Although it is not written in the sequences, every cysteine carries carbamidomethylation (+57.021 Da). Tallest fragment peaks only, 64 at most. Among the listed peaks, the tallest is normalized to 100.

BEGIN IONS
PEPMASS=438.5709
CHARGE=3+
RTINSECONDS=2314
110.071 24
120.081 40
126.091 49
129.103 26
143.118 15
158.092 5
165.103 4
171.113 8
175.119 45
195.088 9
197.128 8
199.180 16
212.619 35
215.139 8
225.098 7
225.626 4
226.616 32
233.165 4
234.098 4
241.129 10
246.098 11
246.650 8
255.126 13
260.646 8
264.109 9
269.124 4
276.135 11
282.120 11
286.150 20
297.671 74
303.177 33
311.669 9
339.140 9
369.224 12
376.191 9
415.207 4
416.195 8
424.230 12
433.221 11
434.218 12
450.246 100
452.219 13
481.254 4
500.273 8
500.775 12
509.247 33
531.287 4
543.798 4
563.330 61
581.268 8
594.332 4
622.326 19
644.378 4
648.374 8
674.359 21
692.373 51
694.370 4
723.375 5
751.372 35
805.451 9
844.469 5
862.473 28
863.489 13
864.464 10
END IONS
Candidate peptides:
1. [+42.0106]-KGSHGLEIFQR	99%
Modified residues: acetylation on the N-terminus; Chemical formula: C58H92N18O17; Calculated monoisotopic mass: 1312.6888 Da; Mass error: +1.6 ppm; Intensity explained: 66%; Measured neutral mass: 1312.691 Da; Stretches of unproven order: G2-S3
Assigned peaks: 450.246 y3+, 563.330 y4+, 692.373 y5+, 175.119 y1+, 120.081 imm. F, 751.372 b7+, 303.177 y2+, 509.247 b5+, 226.616 b4++, 862.473 y7+, 110.071 imm. H, 674.359 y5-H2O+, 286.150 y2-NH3+, 622.326 b6+, 143.118 a1+, 255.126 b5++, 434.218 b4-H2O+, 433.221 y3-NH3+, 276.135 FQ internal, 282.120 GSH internal, 864.464 b8+, 264.109 GSH-H2O internal, 805.451 y6+, 311.669 b6++, 339.140 GSHG internal, 195.088 HG internal, 376.191 b7++, 171.113 b1+, 500.273 y8++, 225.098 SH internal, 723.375 a7+, 844.469 y7-H2O+, 158.092 y1-NH3+, 481.254 a5+, 594.332 a6+, 225.626 y3++

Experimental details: Sample origin: Homo sapiens. The sample was digested using trypsin. Tandem mass spectra were obtained by HCD.